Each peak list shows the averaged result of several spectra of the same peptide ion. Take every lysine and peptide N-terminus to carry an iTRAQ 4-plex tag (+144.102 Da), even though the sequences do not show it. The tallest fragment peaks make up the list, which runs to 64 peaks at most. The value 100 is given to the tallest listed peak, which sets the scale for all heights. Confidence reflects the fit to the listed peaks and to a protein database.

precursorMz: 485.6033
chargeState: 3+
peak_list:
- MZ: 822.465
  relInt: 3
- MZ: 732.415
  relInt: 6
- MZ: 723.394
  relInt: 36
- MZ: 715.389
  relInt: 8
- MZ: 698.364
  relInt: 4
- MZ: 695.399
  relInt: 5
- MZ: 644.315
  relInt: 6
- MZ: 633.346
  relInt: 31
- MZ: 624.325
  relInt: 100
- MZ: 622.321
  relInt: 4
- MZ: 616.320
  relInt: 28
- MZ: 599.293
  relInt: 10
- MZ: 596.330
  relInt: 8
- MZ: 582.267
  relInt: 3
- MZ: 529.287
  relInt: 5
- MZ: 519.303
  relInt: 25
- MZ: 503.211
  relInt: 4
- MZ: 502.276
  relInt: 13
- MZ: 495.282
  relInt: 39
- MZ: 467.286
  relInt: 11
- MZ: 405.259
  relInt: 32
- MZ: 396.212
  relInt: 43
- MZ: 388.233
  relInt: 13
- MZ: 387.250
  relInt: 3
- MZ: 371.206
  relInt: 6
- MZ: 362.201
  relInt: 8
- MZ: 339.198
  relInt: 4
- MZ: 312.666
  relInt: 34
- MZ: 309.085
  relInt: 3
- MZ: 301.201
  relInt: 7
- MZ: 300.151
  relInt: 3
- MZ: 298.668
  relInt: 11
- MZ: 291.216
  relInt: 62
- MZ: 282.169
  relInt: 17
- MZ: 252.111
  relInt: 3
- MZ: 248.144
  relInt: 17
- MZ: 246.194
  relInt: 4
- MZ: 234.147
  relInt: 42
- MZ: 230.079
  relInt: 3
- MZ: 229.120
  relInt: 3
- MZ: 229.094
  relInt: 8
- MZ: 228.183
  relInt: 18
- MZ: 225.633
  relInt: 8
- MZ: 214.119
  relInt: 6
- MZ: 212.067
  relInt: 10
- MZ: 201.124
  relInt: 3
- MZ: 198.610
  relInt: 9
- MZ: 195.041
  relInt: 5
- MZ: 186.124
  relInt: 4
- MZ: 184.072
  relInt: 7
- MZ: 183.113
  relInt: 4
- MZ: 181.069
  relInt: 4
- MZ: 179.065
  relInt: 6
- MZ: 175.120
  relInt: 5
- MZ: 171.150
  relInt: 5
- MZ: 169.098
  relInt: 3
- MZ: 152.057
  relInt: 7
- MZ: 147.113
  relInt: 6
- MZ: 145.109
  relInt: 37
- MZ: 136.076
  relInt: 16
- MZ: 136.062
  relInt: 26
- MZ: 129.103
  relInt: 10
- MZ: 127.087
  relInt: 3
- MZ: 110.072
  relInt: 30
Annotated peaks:
| m/z | ion |
|---|---|
| 110.072 | imm H |
| 145.109 | cleaved tag |
| 186.124 | int(NV-28) |
| 198.610 | b2^2 |
| 201.124 | int(VE-28) |
| 214.119 | int(NV) |
| 229.094 | int(NN) |
| 229.120 | int(VE) |
| 248.144 | b3^2 |
| 282.169 | b1 |
| 291.216 | y1 |
| 312.666 | b4^2 |
| 362.201 | b5^2 |
| 387.250 | y2-18 |
| 388.233 | y2-17 |
| 396.212 | b2 |
| 405.259 | y2 |
| 467.286 | a3 |
| 495.282 | b3 |
| 502.276 | y3-17 |
| 519.303 | y3 |
| 596.330 | a4 |
| 616.320 | y4-17 |
| 624.325 | b4 |
| 633.346 | y4 |
| 695.399 | a5 |
| 715.389 | y5-17 |
| 723.394 | b5 |
| 732.415 | y5 |
| 822.465 | b6 |
Shortlist:
1. HNVEVVNNNK (confidence 99%)
Formula: C56[13C]6H103N19[15N]2O19
Calculated mass: 1453.7881 Da
Matched intensity: 71%

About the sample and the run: The sample was prepared from Plasmodium falciparum. Tandem mass spectra were obtained by HCD.